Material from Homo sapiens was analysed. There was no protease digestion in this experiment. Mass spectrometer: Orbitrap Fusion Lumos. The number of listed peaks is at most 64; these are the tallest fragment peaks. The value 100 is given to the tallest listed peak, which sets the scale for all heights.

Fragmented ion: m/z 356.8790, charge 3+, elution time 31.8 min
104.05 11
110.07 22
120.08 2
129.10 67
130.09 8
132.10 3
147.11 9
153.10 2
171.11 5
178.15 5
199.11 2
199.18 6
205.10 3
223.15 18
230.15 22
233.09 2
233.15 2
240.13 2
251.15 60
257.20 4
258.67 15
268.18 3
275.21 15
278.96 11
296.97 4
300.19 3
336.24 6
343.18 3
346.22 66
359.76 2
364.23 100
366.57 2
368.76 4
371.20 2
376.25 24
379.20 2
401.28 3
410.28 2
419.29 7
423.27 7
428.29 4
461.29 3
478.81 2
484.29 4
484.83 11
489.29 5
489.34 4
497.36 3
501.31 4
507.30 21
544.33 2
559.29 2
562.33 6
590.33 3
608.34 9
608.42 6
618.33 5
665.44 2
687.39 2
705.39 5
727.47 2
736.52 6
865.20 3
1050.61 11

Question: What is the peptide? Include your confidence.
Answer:
1. HLIPTMTKK (0.99)

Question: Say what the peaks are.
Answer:
147.11  y1
275.21  y2
376.25  y3
507.30  y4
608.34  y5
705.39  y6
251.15  b2
364.23  b3
461.29  b4
562.33  b5
129.10  y1-H2O
130.09  y1-NH3
257.20  y2-H2O
489.29  y4-H2O
590.33  y5-H2O
687.39  y6-H2O
346.22  b3-H2O
544.33  b5-H2O
223.15  a2
336.24  a3
171.11  internal-PT-CO
199.11  internal-PT
205.10  internal-TM-CO
230.15  internal-TK
233.09  internal-TM
559.29  internal-PTMTK
104.05  imm. M
110.07  imm. H

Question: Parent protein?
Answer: Protein FAM136A (FAM136A, Q96C01), residues 120 to 128.